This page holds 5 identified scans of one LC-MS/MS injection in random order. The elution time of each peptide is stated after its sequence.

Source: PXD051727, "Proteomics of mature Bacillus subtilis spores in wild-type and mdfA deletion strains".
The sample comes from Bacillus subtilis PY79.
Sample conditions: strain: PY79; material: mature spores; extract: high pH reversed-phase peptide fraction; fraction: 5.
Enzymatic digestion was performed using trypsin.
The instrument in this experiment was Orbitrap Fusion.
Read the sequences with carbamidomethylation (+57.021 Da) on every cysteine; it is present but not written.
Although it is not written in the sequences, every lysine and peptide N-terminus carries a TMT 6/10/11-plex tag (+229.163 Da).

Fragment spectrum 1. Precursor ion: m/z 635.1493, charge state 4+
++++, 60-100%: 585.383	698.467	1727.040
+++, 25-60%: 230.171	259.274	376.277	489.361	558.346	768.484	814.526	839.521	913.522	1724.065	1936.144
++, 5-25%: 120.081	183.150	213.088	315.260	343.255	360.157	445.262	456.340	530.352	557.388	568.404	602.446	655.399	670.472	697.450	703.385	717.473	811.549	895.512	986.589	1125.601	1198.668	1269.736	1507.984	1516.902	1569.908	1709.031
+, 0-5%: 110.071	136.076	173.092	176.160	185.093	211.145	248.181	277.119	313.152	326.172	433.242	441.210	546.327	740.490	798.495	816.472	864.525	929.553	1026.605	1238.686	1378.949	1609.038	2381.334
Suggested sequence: LLEIIPIKETDPDILK (near certain)
Peak annotations: [(585.383, "b3"), (698.467, "b4"), (1727.040, "y11"), (913.522, "internal PIKETD"), (376.277, "y1"), (489.361, "y2"), (814.526, "y5"), (1724.065, "b11"), (1936.144, "b13"), (230.171, "whole tag"), (811.549, "b5"), (602.446, "y3"), (213.088, "internal DP"), (456.340, "b2"), (343.255, "b1"), (1516.902, "y9"), (703.385, "internal KETD"), (670.472, "a4"), (717.473, "y4"), (568.404, "internal PIK"), (183.150, "internal IP-CO"), (697.450, "internal PIKE"), (557.388, "a3"), (1709.031, "y11-H2O"), (1507.984, "b9"), (315.260, "a1"), (1378.949, "b8"), (326.172, "internal PDI"), (929.553, "y6"), (185.093, "internal DP-CO"), (1609.038, "b10"), (211.145, "internal IP"), (798.495, "internal PIKET")]
Elution time: 101.1 minutes

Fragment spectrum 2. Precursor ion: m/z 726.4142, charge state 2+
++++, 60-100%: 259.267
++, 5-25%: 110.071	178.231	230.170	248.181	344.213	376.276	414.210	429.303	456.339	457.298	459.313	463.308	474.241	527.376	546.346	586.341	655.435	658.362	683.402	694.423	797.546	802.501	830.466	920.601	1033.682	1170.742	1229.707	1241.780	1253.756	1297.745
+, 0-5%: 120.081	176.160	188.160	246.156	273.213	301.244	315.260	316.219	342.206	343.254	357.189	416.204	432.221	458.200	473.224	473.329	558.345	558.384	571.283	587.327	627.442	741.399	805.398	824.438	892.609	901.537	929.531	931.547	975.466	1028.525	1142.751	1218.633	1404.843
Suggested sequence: NIEPFVM[Oxidation]K (very likely)
Peak annotations: [(230.170, "whole tag"), (694.423, "precursor-CH4SO++"), (802.501, "y5-CH4SO"), (586.341, "b3"), (344.213, "b1"), (376.276, "y1"), (457.298, "b2"), (830.466, "b5"), (429.303, "a2"), (459.313, "y2-CH4SO"), (901.537, "a6"), (120.081, "immonium F"), (558.345, "a3"), (558.384, "y3-CH4SO"), (316.219, "a1"), (931.547, "y6-CH4SO"), (929.531, "b6")]
Elution time: 57.3 minutes

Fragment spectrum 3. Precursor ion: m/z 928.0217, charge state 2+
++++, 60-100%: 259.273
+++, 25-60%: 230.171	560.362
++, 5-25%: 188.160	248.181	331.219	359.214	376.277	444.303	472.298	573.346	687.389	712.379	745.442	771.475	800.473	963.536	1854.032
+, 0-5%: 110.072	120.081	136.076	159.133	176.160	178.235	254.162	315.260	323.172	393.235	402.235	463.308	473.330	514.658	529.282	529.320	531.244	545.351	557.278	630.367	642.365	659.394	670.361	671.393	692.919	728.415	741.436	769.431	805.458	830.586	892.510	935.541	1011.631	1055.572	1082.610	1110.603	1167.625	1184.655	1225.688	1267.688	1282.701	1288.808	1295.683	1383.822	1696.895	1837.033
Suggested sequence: ELTGGLYFGQPSK (near certain)
Peak annotations: [(230.171, "whole tag"), (560.362, "y3"), (359.214, "b1"), (800.473, "b6"), (687.389, "b5"), (376.277, "y1"), (963.536, "b7"), (331.219, "a1"), (472.298, "b2"), (573.346, "b3"), (745.442, "y5"), (444.303, "a2"), (892.510, "y6"), (1110.603, "b8"), (630.367, "b4"), (935.541, "a7"), (1295.683, "b10"), (1055.572, "y7"), (1167.625, "b9"), (1082.610, "a8"), (136.076, "immonium Y"), (120.081, "immonium F"), (463.308, "y2"), (671.393, "y4-NH3"), (659.394, "a5"), (1267.688, "a10"), (728.415, "y5-NH3"), (545.351, "a3"), (1282.701, "y10"), (1225.688, "y9")]
Elution time: 69.1 minutes

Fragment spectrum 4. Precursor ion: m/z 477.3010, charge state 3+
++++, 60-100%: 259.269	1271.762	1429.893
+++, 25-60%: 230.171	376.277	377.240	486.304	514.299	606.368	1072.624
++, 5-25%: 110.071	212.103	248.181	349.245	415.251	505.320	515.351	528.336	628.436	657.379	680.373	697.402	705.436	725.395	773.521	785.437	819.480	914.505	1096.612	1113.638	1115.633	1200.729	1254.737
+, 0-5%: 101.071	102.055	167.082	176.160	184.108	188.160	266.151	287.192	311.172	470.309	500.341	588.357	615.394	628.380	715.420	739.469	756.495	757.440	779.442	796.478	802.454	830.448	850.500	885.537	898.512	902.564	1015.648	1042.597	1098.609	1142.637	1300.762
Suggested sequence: GQLEQLRK (near certain)
Peak annotations: [(1429.893, "precursor"), (230.171, "whole tag"), (376.277, "y1"), (415.251, "b2"), (657.379, "b4"), (528.336, "b3"), (773.521, "y4"), (785.437, "b5"), (515.351, "y2-NH3"), (628.436, "y3-NH3"), (500.341, "a3"), (756.495, "y4-NH3"), (1015.648, "y6"), (885.537, "y5-NH3"), (902.564, "y5"), (287.192, "b1"), (102.055, "immonium E"), (101.071, "immonium Q"), (757.440, "a5")]
Probable co-eluting peptide: FHPNVTEK (3+), giving y2 505.320, b2 514.299, y3 606.368, y4 705.436, b4 725.395, y5 819.480
Elution time: 36.6 minutes

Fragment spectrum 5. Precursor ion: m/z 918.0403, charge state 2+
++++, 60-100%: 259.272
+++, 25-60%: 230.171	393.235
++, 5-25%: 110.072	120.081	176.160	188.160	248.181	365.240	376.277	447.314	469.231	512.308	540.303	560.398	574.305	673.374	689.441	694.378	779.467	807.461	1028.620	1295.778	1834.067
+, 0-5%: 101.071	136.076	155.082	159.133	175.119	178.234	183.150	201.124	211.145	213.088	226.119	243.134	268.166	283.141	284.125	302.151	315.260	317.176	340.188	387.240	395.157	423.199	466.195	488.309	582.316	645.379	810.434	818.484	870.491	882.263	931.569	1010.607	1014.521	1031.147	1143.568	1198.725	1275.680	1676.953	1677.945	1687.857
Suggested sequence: YFPGLPLEELAK (near certain)
Peak annotations: [(230.171, "whole tag"), (393.235, "b1"), (540.303, "b2"), (1028.620, "y7"), (376.277, "y1"), (694.378, "b4"), (365.240, "a1"), (779.467, "a5"), (1295.778, "y10"), (512.308, "a2"), (807.461, "b5"), (447.314, "y2"), (120.081, "immonium F"), (560.398, "y3"), (469.231, "internal PLEE"), (689.441, "y4"), (136.076, "immonium Y"), (818.484, "y5"), (340.188, "internal PLE"), (268.166, "internal PGL"), (931.569, "y6"), (1198.725, "y9"), (582.316, "internal PLEEL"), (302.151, "internal FPG"), (1275.680, "b9"), (1010.607, "y7-H2O")]
Probable co-eluting peptide: GGTEVHFGEFGIQALEASWITNR (3+), giving y1 175.119, b4 574.305, b5 673.374, b6 810.434, b8 1014.521, b9 1143.568
Elution time: 98.7 minutes